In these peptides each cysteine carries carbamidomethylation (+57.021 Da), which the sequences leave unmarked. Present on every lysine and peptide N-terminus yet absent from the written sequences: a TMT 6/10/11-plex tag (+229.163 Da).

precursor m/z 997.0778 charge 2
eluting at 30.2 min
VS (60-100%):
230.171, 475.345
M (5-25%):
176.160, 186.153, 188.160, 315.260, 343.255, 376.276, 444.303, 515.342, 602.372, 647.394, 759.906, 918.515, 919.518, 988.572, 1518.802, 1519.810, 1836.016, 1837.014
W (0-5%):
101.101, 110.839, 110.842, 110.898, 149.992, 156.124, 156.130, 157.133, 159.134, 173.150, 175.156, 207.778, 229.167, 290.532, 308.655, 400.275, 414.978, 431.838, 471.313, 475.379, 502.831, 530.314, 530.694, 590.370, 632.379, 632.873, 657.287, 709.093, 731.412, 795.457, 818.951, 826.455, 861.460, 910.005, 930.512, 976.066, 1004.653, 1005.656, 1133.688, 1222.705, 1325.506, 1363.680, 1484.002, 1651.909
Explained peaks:
mz,ion
376.276,y1 +K
475.345,y2 +V
590.370,y3 +D
647.394,y4 +G
1004.653,y5 +K
1133.688,y6 +E
343.255,b1 +I
444.303,b2 +T
515.342,b3 +A
602.372,b4 +S
731.412,b5 +E
1518.802,b10
759.906,b10²⁺
315.260,a1
988.572,parent-NH3²⁺
530.314,KGD internal
230.171,cleaved tag
1519.810,b10 M+1
Potential peptides: {"ITASEEEKGDVK": "99%"}
Modified residues: only the fixed ones
Calculated monoisotopic mass: 1992.1348 Da
Backbone bonds with an ion: 11 of 11
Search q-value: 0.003

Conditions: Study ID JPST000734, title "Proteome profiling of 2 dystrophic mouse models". Organism of origin: Mus musculus. Protease for the digest: trypsin. MS/MS on Q Exactive, fragmentation by HCD.